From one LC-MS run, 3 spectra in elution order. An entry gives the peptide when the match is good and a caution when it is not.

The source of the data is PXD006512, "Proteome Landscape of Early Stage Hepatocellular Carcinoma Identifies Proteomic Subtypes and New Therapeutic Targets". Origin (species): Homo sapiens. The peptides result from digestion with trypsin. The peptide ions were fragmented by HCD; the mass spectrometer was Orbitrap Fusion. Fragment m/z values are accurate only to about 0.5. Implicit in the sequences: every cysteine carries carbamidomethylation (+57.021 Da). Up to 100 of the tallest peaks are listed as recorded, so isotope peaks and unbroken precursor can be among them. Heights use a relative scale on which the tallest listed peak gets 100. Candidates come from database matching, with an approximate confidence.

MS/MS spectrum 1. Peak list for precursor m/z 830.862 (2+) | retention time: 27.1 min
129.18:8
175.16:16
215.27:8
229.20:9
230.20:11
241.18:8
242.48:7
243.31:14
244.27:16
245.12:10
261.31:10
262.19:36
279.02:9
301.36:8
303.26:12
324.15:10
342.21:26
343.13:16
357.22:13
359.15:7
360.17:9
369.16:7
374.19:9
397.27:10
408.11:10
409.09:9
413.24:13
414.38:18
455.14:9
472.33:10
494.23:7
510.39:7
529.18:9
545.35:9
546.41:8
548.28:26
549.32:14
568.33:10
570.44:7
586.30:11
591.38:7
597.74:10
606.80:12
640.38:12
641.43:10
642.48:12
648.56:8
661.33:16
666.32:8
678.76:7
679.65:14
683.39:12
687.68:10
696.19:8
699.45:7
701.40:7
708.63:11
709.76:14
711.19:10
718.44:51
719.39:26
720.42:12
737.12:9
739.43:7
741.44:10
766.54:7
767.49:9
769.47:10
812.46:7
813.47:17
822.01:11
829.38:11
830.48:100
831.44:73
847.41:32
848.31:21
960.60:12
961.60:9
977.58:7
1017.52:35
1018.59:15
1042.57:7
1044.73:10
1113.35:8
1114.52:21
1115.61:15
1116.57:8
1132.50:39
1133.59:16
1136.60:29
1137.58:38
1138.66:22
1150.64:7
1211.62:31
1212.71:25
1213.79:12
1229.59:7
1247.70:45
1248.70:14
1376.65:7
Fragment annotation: 175.16 y1 +R; 262.19 y2 +S; 548.28 y5 +GND; 661.33 y6 +L; 718.44 y7 +G; 847.41 y8 +E; 960.60 y9 +L; 1017.52 y10 +G; 1132.50 y11 +N[Deamidated]; 1247.70 y12 +D; 229.20 b4; 414.38 b6 +GQ; 529.18 b7 +D; 360.17 y3-NH3; 1229.59 y12-H2O; 397.27 b6-NH3; 822.01 precursor-H2O(2+); 719.39 y7 M+1; 848.31 y8 M+1; 961.60 y9 M+1; 1018.59 y10 M+1; 1133.59 y11 M+1; 1248.70 y12 M+1
ID: GGGGGQDN[Deamidated]GLEGLGNDSR - 40% or something else - 60%

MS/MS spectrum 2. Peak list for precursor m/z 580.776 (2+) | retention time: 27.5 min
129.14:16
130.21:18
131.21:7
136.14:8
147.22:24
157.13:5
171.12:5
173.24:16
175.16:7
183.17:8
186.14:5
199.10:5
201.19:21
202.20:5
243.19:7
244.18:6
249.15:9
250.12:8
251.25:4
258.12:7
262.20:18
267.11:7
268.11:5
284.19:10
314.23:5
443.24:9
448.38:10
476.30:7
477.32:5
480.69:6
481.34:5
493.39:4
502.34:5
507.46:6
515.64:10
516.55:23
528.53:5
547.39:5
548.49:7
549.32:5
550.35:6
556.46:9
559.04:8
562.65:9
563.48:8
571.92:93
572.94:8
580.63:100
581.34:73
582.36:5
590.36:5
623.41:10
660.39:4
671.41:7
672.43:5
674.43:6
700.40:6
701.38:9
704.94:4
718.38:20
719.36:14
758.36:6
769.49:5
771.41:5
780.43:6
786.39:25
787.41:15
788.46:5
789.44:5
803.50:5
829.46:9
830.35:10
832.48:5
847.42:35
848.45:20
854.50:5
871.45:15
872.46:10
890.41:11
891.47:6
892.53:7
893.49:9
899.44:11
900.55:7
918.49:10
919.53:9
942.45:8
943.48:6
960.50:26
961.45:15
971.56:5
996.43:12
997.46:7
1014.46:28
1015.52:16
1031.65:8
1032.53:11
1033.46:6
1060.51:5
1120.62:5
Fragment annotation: nothing assigned
ID: no confident match

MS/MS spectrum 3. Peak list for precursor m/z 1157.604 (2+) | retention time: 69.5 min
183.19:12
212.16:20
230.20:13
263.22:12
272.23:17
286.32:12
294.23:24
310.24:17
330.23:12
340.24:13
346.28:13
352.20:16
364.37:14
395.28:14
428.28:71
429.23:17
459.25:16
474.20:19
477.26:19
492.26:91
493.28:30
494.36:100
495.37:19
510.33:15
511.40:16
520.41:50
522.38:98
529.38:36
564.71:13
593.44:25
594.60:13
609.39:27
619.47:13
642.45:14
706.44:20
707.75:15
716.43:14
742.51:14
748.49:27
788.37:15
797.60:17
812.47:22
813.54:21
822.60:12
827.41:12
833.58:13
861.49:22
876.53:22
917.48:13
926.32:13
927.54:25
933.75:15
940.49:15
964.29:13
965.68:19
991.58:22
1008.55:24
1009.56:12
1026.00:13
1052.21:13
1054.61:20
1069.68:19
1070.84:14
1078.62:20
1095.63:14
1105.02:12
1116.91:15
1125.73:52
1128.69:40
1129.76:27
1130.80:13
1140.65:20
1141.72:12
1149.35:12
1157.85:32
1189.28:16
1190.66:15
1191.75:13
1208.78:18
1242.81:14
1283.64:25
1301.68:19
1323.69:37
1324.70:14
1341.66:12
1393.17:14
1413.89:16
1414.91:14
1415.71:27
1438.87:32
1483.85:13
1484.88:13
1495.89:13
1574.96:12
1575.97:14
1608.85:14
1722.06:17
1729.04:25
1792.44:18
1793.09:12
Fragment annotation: 294.23 y2 +M[Oxidation]K; 395.28 y3 +T; 492.26 y4 +P; 593.44 y5 +T; 706.44 y6 +L; 876.53 y8 +GL; 991.58 y9 +N[Deamidated]; 1793.09 y16; 965.68 y17(2+) +H; 272.23 b3 +GIT; 522.38 b5 +LH; 619.47 b6 +P; 748.49 b7 +E; 861.49 b8 +L; 1008.55 b9 +F; 1095.63 b10 +S; 1208.78 b11 +I; 1323.69 b12 +D; 1438.87 b13 +N[Deamidated]; 1495.89 b14 +G; 1608.85 b15 +L; 1722.06 b16 +L; 1190.66 b11-H2O; 494.36 a5; 833.58 a8; 493.28 y4 M+1; 1009.56 b9 M+1; 1191.75 b11-H2O M+1; 1324.70 b12 M+1
ID: GITLHPELFSIDN[Deamidated]GLLTPTM[Oxidation]K - 99%
Organism: Homo sapiens